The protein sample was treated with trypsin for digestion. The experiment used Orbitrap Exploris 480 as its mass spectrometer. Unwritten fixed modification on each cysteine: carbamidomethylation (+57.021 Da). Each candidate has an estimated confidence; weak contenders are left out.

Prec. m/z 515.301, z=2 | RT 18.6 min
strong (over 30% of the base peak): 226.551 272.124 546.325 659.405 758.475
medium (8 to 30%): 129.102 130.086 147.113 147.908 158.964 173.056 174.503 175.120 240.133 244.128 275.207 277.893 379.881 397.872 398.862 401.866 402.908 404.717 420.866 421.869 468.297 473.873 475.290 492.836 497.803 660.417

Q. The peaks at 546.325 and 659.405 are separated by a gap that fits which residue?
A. The two peaks differ by 113.080; this matches leucine or isoleucine (L/I), residue mass 113.084.

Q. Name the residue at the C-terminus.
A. K, that is, lysine.

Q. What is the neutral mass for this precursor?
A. In daltons, 1028.587, from (m/z − 1.00728) × 2.

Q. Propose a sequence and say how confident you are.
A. DGVVLAAEKK, 0.99

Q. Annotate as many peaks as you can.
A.
129.102,y1-18
130.086,y1-17
147.113,y1
173.056,b2
244.128,a3
272.124,b3
275.207,y2
475.290,y4
546.325,y5
659.405,y6
758.475,y7

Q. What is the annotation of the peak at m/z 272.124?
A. mz=272.124; ion=b3; description=the first 3 residues (DGV), charge 1+

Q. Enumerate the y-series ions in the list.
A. y1, y2, y4, y5, y6 and y7.